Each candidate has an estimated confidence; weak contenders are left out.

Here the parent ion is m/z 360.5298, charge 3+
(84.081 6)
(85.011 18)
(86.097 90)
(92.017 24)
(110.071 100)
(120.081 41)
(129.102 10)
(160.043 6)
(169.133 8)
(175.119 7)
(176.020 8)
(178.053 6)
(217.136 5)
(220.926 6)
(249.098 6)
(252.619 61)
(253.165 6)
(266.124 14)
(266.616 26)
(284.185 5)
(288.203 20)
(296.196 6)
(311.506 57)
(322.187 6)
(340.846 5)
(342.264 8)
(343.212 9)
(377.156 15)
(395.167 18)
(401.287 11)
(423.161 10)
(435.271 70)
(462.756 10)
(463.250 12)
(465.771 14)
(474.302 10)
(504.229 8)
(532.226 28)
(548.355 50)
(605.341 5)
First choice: HQEHILRF
Reliability: 99%
Mods: none
Formula: C49H74N16O12
Mass error: +0.3 ppm
Share of listed intensity explained: 61%
Backbone bonds with an ion: 5 of 7
Source protein: Transcription intermediary factor 1-beta (TRIM28, Q13263)
Organism: Homo sapiens
Measured neutral mass: 1078.568 Da
Assignments:
86.097,imm(L/I)
110.071,imm(H)
120.081,imm(F)
249.098,b2-NH3+
266.124,b2+
266.616,b4++
322.187,y2+
343.212,y5++
377.156,b3-H2O+
395.167,b3+
435.271,y3+
462.756,y7-H2O++
463.250,y7-NH3++
504.229,a4+
532.226,b4+
548.355,y4+

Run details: Organism of origin: Homo sapiens. The study asks how the E3 ubiquitin ligase SMURF2 binds, ubiquitinates and regulates the transcriptional corepressor KAP1. FLAG-KAP1 was co-expressed in HEK293T cells with wild-type SMURF2, catalytically inactive SMURF2 (CG) or an empty MYC vector. FLAG-KAP1 complexes were immunoprecipitated and analysed by mass spectrometry to define the KAP1 interactome and its ubiquitination. Conditions of this sample: strain: HEK293T; material: cells; genotype: FLAG-KAP1 overexpression. The protease used was trypsin. The mass spectrometer used was Q Exactive, with HCD as the fragmentation method.